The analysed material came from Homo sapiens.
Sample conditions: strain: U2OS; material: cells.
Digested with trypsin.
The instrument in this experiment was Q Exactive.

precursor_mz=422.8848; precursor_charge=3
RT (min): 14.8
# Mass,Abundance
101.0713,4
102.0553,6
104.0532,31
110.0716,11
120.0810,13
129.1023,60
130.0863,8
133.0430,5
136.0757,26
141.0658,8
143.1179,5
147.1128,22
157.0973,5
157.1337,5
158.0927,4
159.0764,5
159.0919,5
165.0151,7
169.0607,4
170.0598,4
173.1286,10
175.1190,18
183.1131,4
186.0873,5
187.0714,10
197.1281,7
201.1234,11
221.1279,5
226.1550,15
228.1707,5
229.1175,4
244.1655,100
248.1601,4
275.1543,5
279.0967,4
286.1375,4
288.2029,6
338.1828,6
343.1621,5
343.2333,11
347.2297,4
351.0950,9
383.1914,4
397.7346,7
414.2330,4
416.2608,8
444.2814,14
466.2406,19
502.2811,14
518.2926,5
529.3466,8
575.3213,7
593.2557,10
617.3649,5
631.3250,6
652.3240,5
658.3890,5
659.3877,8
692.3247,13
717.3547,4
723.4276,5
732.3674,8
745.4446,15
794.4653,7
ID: VKGEYDMTVPK - 0.99
PTMs: none
Chemical formula: C56H91N13O18S
Matched intensity: 48%
Cleavages seen: 7 of 10
From protein: Neuroblast differentiation-associated protein AHNAK (AHNAK, Q09666)
Organism: Homo sapiens
Peak identities: 244.1655: y2+, 129.1023: y1-H2O+, 104.0532: imm M, 136.0757: imm Y, 147.1128: y1+, 226.1550: y2-H2O+, 444.2814: y4+, 692.3247: b6+, 343.2333: y3+, 130.0863: y1-NH3+, 575.3213: y5+, 102.0553: imm E, 228.1707: b2+, 414.2330: b4+